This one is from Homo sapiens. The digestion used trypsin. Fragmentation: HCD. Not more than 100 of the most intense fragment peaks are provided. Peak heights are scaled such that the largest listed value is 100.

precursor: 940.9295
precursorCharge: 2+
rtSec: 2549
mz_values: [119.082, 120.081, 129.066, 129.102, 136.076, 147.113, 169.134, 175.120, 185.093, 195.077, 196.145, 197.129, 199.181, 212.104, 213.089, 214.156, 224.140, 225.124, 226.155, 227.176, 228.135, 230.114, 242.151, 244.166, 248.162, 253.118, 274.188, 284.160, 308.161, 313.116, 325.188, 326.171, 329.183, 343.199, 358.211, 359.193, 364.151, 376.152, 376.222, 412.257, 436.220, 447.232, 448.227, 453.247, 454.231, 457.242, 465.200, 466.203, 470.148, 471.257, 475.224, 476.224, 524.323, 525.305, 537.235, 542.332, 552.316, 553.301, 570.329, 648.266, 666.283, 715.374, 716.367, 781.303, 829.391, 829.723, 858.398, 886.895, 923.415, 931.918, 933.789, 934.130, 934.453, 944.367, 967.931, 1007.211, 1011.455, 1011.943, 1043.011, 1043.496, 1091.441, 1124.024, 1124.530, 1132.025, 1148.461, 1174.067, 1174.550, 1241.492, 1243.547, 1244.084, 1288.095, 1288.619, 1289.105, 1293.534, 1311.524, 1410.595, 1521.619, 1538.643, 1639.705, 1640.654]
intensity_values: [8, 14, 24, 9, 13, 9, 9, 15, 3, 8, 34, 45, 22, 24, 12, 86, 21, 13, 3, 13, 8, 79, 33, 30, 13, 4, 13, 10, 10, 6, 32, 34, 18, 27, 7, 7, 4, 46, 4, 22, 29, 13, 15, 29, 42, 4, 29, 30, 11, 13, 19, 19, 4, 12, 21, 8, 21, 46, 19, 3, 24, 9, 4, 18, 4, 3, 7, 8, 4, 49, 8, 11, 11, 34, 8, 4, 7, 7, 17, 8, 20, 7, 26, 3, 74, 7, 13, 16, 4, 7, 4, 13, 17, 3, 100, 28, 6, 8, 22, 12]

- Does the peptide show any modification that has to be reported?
  Yes, modified as follows: carbamidomethylation on C12 and deamidation on Q13.

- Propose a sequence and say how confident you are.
  QITQVYGFYDEC(cam)Q(deam)TK
Probability: 0.99

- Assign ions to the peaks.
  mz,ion
1311.524,y10
214.156,a2
230.114,internal-TQ
1148.461,y9
931.918,prec-H2O++
553.301,b5-NH3
454.231,b4-NH3
944.367,y7
326.171,b3-NH3
242.151,b2
325.188,b3-H2O
453.247,b4-H2O
1410.595,y11
343.199,b3
666.283,y5
212.104,internal-TQ-H2O
1639.705,y13
552.316,b5-H2O
224.140,b2-H2O
537.235,y4
1091.441,y8
570.329,b5
329.183,internal-TQV
781.303,y6
120.081,immonium F
136.076,immonium Y
471.257,b4
248.162,y2
225.124,b2-NH3
129.102,y1-H2O
147.113,y1
715.374,b6-H2O
228.135,internal-QV
1538.643,y12
542.332,a5
359.193,y3-H2O
1521.619,y12-NH3
716.367,b6-NH3
648.266,y5-H2O

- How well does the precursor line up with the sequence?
  The deviation from the calculated m/z of 940.9222 is +7.8 ppm.

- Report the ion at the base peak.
  m/z 1311.524 is labelled y10, which refers to the last 10 residues (YGFYDECQTK), charge 1+.

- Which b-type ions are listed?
  b2, b3, b4 and b5.

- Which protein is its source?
  Serine/threonine-protein phosphatase 6 catalytic subunit (PPP6C, O00743), residues 118 to 132.